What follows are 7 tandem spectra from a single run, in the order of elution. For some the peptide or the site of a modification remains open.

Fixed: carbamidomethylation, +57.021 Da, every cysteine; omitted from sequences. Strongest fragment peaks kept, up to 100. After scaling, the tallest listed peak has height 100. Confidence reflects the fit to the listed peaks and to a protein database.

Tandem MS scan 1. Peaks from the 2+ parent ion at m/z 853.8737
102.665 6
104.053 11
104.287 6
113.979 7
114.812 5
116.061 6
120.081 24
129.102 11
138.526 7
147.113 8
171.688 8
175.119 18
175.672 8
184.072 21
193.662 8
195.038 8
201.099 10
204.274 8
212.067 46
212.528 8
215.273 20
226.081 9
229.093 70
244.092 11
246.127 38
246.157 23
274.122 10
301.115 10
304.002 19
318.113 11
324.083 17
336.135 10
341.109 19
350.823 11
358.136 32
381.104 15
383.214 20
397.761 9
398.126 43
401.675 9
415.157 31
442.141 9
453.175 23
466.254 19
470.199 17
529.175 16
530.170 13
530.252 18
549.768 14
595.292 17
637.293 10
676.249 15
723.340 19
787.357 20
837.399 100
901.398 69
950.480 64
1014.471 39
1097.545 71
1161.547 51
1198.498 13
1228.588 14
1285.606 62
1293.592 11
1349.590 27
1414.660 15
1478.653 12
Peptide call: NNEGMFINQEM(+15.99)HAR
Probability: 99%
Molecular formula: C69H107N23O24S2
Annotated peaks: 837.399 y7-64; 1097.545 y9-64; 229.093 b2; 901.398 y7; 950.480 y8-64; 1285.606 y11-64; 1161.547 y9; 212.067 b2-17; 398.126 b4-17; 1014.471 y8; 358.136 b3; 415.157 b4; 1349.590 y11; 120.081 imm F; 246.157 y2; 787.357 y6; 383.214 y3; 341.109 b3-17; 466.254 y4-64; 175.119 y1; 530.252 y4; 595.292 y5-64; 529.175 b5-17; 1414.660 y12-64; 676.249 b6-17; 1228.588 y10-64; 1478.653 y12; 104.053 imm M; 318.113 internal EGM; 244.092 internal NE; 336.135 internal GMF; 201.099 a2; 301.115 internal NEG; 226.081 internal NE-18

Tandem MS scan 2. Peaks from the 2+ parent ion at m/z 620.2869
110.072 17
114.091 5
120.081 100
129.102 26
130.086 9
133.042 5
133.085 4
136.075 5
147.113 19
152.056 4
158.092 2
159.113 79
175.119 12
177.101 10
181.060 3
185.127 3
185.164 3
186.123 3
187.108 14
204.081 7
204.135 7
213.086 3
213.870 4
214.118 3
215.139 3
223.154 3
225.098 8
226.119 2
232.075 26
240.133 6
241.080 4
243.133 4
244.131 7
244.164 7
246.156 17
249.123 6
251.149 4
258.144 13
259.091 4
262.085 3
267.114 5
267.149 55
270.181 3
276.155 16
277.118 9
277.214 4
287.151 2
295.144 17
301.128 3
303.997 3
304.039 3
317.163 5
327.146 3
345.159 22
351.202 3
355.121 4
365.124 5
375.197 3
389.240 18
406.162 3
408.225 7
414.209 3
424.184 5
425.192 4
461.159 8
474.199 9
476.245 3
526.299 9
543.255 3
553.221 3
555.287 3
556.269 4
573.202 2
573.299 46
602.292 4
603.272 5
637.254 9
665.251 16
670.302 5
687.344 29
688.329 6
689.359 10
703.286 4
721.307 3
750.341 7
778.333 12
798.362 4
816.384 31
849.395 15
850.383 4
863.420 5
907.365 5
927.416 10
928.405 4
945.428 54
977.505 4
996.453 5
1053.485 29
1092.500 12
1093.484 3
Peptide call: FFEENPTEAR
Probability: 99%
Molecular formula: C55H78N14O19
Source protein: DNA gyrase subunit B (gyrB, A0AAI8QI99)
Annotated peaks: 120.081 imm F; 267.149 a2; 945.428 y8; 573.299 y5; 816.384 y7; 687.344 y6; 295.144 b2; 246.156 y2; 1092.500 y9; 175.119 y1; 927.416 y8-18; 424.184 b3; 798.362 y7-18; 928.405 y8-17; 556.269 y5-17; 476.245 y4; 406.162 internal FEE; 555.287 y5-18; 375.197 y3; 553.221 b4; 158.092 y1-17; 287.151 y5^2+

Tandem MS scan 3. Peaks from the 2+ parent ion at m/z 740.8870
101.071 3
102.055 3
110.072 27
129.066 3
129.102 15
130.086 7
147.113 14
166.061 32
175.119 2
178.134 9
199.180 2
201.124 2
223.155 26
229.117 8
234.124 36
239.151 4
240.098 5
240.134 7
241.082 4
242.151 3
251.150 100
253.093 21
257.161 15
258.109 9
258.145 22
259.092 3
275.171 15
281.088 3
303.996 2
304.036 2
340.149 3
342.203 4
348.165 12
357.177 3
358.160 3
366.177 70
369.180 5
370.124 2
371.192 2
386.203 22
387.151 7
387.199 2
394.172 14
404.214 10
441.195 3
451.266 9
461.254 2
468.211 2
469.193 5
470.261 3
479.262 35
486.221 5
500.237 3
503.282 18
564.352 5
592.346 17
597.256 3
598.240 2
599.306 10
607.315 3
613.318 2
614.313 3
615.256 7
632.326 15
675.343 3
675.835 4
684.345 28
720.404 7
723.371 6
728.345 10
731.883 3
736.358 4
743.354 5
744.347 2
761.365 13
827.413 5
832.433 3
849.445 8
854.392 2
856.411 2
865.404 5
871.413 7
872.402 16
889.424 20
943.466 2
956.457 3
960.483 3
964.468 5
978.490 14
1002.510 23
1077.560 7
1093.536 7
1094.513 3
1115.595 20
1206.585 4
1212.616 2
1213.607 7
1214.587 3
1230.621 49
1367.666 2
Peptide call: LHDLIQEEVEQK
Probability: 99%
Molecular formula: C64H105N17O23
Annotated peaks: 251.150 b2; 366.177 b3; 1230.621 y10; 479.262 b4; 684.345 y11^2+; 110.072 imm H; 223.155 a2; 1002.510 y8; 258.145 y2-17; 386.203 y3-18; 253.093 internal HD; 1115.595 y9; 889.424 y7; 503.282 y4; 592.346 b5; 872.402 y7-17; 257.161 y2-18; 275.171 y2; 129.102 y1-18; 632.326 y5; 978.490 b8; 147.113 y1; 761.365 y6; 348.165 b3-18; 404.214 y3; 258.109 internal QE; 451.266 a4; 849.445 b7; 229.117 internal DL; 871.413 y7-18; 1077.560 b9; 130.086 y1-17; 720.404 b6; 387.151 internal QEE; 564.352 a5; 240.098 internal QE-18; 486.221 internal QEEV; 743.354 y6-18; 241.082 internal EE-18; 342.203 internal DLI; 675.835 y11-17^2+; 500.237 internal IQEE; 340.149 internal EEV-18; 102.055 imm E; 470.261 internal DLIQ; 614.313 y5-18; 259.092 internal EE; 675.343 y11-18^2+; 358.160 internal EEV; 242.151 internal IQ; 960.483 b8-18; 357.177 internal VEQ; 731.883 parent-18^2+; 101.071 imm Q; 371.192 internal IQE; 461.254 b4-18; 1212.616 y10-18; 201.124 internal DL-28; 744.347 y6-17

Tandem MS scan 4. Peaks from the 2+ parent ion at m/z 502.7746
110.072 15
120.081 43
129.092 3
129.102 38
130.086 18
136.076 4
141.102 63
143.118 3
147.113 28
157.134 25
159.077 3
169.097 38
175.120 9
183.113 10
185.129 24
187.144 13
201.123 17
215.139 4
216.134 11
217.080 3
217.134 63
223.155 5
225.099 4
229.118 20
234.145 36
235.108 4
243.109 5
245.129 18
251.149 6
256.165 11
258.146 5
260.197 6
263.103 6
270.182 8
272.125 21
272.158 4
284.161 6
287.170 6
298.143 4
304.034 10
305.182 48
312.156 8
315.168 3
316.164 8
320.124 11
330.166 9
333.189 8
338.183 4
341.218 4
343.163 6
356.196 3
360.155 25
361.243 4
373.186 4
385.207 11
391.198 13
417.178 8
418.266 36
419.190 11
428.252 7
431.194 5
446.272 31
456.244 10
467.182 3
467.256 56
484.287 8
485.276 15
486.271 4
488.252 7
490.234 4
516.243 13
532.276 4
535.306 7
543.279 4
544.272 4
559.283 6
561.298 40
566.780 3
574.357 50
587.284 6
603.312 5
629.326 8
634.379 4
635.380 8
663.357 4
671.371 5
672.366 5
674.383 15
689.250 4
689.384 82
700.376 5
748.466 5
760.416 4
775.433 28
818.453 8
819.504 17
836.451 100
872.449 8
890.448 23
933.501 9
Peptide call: APFDGVIASK
Probability: 99%
Molecular formula: C46H73N11O14
Source protein: CzcB-like barrel-sandwich hybrid domain-containing protein (HCBAA847_0629, A0AAI8QFR2)
Annotated peaks: 836.451 y8; 689.384 y7; 141.102 a2; 217.134 internal PF-28; 467.256 y9^2+; 574.357 y6; 305.182 y3; 120.081 imm F; 129.102 y1-18; 169.097 b2; 234.145 y2; 418.266 y4; 147.113 y1; 360.155 internal PFD; 272.125 internal DGV; 130.086 y1-17; 245.129 internal PF; 516.243 internal PFDGV; 385.207 internal DGVI; 320.124 internal FDG; 216.134 y2-18; 419.190 internal FDGV; 933.501 y9; 270.182 internal GVI; 316.164 b3; 629.326 internal PFDGVI; 417.178 internal PFDG; 587.284 b6; 263.103 internal FD; 287.170 y3-18; 431.194 b4; 671.371 y7-18; 272.158 internal IAS; 235.108 internal FD-28; 341.218 internal GVIA; 159.077 internal AS
Likely co-fragmented peptide: IAALVSSTLK (2+), giving 185.129 b2; 256.165 b3; 260.197 y2; 361.243 y3; 535.306 y5; 634.379 y6

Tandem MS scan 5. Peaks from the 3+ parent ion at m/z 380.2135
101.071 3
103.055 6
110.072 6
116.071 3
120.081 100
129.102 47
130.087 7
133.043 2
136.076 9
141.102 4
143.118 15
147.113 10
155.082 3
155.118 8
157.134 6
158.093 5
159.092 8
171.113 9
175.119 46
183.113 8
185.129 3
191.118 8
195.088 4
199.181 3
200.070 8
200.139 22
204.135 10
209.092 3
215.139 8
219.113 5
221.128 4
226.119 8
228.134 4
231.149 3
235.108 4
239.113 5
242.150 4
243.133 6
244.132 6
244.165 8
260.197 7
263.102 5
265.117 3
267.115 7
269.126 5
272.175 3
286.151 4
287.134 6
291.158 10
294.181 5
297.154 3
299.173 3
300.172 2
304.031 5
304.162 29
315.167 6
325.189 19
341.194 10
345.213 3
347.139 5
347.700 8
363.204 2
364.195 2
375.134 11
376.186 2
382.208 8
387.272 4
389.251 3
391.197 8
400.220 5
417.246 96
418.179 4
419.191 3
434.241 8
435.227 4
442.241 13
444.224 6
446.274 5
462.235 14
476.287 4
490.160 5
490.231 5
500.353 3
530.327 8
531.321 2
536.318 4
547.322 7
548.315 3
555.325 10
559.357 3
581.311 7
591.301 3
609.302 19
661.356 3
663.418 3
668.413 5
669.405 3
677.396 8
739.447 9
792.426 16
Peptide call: FAKDFILER
Probability: 99%
Molecular formula: C54H83N13O14
Source protein: Ketol-acid reductoisomerase (NADP(+)) (ilvC, A0AAI8MPY0)
Annotated peaks: 120.081 imm F; 417.246 y3; 175.119 y1; 304.162 y2; 200.139 internal AK; 609.302 b5; 792.426 y6; 462.235 b4; 677.396 y5; 530.327 y4; 391.197 internal KDF; 215.139 internal LE-28; 434.241 a4; 191.118 a2; 581.311 a5; 244.132 internal KD; 315.167 internal AKD; 243.133 internal LE; 287.134 y2-17; 444.224 b4-18; 400.220 y3-17; 158.093 y1-17; 219.113 b2; 263.102 internal DF; 235.108 internal DF-28; 286.151 y2-18; 376.186 internal DFI
Likely co-fragmented peptide: NLAVALITHGK (3+), giving 147.113 y1; 204.135 y2; 228.134 b2; 299.173 b3; 341.194 y3; 442.241 y4; 555.325 y5; 668.413 y6; 739.447 y7

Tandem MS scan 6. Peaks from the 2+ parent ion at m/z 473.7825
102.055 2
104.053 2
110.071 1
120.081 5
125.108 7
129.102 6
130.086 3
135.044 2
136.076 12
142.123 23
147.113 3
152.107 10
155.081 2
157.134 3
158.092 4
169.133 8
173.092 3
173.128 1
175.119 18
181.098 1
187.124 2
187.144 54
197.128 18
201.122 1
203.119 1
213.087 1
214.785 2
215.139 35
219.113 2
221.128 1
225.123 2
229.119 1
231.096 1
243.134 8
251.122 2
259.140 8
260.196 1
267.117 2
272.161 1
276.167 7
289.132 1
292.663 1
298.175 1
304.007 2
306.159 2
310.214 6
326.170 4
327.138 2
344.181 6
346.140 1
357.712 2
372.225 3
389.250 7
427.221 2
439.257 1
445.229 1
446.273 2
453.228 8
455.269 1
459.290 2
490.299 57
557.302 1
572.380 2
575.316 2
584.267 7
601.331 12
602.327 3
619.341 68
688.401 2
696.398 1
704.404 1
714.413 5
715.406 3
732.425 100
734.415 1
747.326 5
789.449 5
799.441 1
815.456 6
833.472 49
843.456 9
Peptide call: TITINGLSK
Probability: 35%
Not ruled out: TIITNGLSK (20%)
The peaks leave doubt about the order of one residue pair.
Annotated peaks, assuming the first: 732.425 y7; 187.144 a2; 215.139 b2; 197.128 b2-18; 129.102 y1-18; 714.413 y7-18; 715.406 y7-17; 147.113 y1; 130.086 y1-17; 357.712 y7-18^2+; 298.175 b3-18; 696.398 b7-17

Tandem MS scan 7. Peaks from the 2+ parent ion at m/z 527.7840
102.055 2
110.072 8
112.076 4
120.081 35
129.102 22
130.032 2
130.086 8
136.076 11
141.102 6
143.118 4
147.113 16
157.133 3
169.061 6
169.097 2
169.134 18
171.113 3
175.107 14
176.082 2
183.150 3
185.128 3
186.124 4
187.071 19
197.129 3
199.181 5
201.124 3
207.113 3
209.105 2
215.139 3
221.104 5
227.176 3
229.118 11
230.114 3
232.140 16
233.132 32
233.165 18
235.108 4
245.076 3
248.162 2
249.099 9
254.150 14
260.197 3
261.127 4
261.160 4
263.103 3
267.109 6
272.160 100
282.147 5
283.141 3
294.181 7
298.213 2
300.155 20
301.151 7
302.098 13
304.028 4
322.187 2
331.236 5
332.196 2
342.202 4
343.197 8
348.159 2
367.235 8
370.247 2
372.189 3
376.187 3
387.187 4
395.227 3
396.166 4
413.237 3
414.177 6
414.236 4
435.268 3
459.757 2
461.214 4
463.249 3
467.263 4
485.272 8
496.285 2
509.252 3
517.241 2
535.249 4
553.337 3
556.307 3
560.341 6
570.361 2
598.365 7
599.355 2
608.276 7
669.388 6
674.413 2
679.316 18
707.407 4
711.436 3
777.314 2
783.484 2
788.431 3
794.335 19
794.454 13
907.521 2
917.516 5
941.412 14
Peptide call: M(+15.99)ISFTQALK
Probability: 99%
Molecular formula: C47H79N11O14S
Source protein: Molybdopterin molybdenumtransferase (moeA_2, A0AAI8MNR8)
Annotated peaks: 272.160 y5-17^2+; 120.081 imm F; 233.132 a2; 129.102 y1-18; 147.113 y1; 130.086 y1-17; 301.151 internal TQA; 560.341 y5; 331.236 y3; 414.236 internal TQAL; 707.407 y6; 261.127 b2; 260.197 y2; 197.129 b2-64; 283.141 internal TQA-18; 907.521 y8; 348.159 b3
Likely co-fragmented peptide: IFDAFNDGR (2+), giving 232.140 y2; 261.160 b2; 376.187 b3; 608.276 y5; 679.316 y6; 941.412 y8

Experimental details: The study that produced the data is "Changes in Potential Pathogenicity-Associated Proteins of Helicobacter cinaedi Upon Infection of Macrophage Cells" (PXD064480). Material from Helicobacter cinaedi CCUG 18818 = ATCC BAA-847 was analysed. Conditions of this sample: strain: ATCC BAA-847. Digestion: trypsin. What were the spectra measured on? Q Exactive HF.